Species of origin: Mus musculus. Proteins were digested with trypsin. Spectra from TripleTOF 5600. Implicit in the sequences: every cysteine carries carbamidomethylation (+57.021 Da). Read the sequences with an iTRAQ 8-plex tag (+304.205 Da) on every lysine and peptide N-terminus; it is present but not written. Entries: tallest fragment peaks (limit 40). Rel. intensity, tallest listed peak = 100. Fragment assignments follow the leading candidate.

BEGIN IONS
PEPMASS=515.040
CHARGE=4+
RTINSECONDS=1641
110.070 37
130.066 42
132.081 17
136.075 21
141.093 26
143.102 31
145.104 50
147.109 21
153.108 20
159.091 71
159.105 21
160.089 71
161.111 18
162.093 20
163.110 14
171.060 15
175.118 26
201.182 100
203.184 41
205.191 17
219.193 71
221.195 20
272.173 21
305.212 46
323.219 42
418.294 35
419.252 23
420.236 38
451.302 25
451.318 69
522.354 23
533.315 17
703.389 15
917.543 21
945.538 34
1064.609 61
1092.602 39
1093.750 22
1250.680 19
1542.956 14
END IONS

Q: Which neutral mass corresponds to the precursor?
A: 2056.131 Da, which is the difference m/z − 1.00728 multiplied by 4.

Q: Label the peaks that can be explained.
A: imm. W 159.091, y1 451.318, a6 1064.609, cleaved tag 305.212, b6 1092.602, b1 418.294, b5 945.538, y2 522.354, a5 917.543

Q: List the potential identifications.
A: INREQFWEQAK
Certainty: confident
Lower-ranked matches: none

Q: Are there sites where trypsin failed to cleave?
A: The sequence shows 1: after R3.

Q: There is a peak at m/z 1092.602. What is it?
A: Ion b6 is the peak at m/z 1092.602: the first 6 residues (INREQF), charge 1+.